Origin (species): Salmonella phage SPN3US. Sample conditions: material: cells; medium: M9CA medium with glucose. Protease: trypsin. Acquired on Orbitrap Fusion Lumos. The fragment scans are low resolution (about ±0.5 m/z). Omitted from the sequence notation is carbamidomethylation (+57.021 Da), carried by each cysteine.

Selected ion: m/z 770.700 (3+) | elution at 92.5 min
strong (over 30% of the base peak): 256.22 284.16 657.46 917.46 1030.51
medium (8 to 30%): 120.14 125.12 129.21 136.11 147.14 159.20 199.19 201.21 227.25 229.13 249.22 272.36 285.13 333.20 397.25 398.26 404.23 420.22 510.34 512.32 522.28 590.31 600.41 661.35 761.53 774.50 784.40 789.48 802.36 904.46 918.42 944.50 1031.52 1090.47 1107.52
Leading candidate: FHLTCAVDYIWDQAGIDSAK (prob. 99%)
Modifications: only the fixed ones
Elemental formula: C104H152N26O32S
Monoisotopic mass: 2309.0787 Da
Cleavages seen: 9 of 19
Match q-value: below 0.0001
Neutral mass: 2309.078 Da
Stretches of unproven order: F1-D8, G15-I16, D17-A19
Identified fragments:
imm. F 120.14
imm. Y 136.11
y1 147.14
imm. W 159.20
y2-NH3 201.21
y4 420.22
y6 590.31
y7 661.35
b12^2+ 761.53
y8 789.48
y9 904.46
b8 944.50
y10 1090.47
b9 1107.52